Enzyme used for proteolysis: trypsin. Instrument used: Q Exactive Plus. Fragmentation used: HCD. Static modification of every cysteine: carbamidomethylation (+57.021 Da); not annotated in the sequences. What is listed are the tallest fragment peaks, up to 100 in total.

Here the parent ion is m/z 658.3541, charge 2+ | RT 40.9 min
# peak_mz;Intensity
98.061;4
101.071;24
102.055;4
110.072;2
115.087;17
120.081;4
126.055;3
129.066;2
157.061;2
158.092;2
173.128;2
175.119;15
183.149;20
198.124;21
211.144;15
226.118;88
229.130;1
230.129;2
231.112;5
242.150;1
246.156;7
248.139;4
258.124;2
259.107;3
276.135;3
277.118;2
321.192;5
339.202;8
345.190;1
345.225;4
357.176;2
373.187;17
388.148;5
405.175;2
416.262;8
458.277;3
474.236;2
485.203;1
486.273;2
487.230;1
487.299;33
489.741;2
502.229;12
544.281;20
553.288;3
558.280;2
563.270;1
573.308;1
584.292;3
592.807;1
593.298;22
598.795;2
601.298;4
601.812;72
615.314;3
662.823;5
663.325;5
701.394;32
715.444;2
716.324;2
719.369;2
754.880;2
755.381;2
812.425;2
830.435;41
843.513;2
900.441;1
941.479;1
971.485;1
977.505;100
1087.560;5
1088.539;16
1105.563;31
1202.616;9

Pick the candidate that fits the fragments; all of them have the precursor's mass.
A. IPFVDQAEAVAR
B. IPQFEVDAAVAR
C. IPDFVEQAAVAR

Final answer: B, IPQFEVDAAVAR. Per candidate, the matched b and y ions number 11 for A, 18 for B and 12 for C.

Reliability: 0.99
Ions assigned: 977.505 [y9] | 226.118 [int. PQ] | 601.812 [y11(2+)] | 830.435 [y8] | 487.299 [y5] | 701.394 [y7] | 1105.563 [y10] | 101.071 [imm. Q] | 593.298 [y11-17(2+)] | 198.124 [int. PQ-28] | 544.281 [y10-18(2+)] | 183.149 [a2] | 373.187 [int. PQF] | 1088.539 [y10-17] | 175.119 [y1] | 211.144 [b2] | 502.229 [int. PQFE] | 1202.616 [y11] | 339.202 [b3] | 416.262 [y4] | 246.156 [y2] | 321.192 [b3-18] | 1087.560 [y10-18] | 345.225 [y3] | 601.298 [int. PQFEV] | 248.139 [int. QF-28] | 120.081 [imm. F] | 102.055 [imm. E] | 259.107 [int. FE-18] | 458.277 [a4] | 276.135 [int. QF] | 615.314 [b5] | 553.288 [y10(2+)] | 716.324 [int. PQFEVD] | 405.175 [int. QFE] | 486.273 [b4] | 812.425 [y8-18] | 357.176 [int. VDAA] | 277.118 [int. FE] | 158.092 [y1-17] | 229.130 [y2-17] | 900.441 [b8] | 242.150 [int. AAV] | 971.485 [b9] | 592.807 [y11-18(2+)]